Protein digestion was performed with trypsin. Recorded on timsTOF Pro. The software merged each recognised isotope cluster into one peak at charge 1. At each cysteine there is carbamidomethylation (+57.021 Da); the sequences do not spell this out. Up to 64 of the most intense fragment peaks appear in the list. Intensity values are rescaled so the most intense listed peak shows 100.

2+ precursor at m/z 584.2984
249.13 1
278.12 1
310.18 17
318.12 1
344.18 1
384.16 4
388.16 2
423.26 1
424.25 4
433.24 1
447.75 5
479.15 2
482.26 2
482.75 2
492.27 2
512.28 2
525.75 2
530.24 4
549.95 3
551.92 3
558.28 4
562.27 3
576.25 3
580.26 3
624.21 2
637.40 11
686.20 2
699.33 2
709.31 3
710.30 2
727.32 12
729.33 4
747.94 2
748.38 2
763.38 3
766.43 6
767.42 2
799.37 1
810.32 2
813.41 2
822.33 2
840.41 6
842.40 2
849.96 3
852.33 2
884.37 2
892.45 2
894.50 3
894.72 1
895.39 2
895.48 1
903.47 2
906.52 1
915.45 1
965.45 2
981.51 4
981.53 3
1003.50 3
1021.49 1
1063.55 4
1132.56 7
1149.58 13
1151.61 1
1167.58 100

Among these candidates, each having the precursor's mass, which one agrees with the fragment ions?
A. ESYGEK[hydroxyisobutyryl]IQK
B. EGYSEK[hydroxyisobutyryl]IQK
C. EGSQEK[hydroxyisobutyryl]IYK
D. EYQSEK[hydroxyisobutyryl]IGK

C

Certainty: strong
Interpreted peaks: 310.18: y2 | 384.16: b4-H2O | 423.26: y3 | 447.75: y6^2+ | 482.26: y7-H2O^2+ | 482.75: y7-NH3^2+ | 637.40: y4 | 727.32: b6-H2O | 766.43: y5 | 840.41: b7-H2O | 894.50: y6 | 981.53: y7 | 1021.49: b8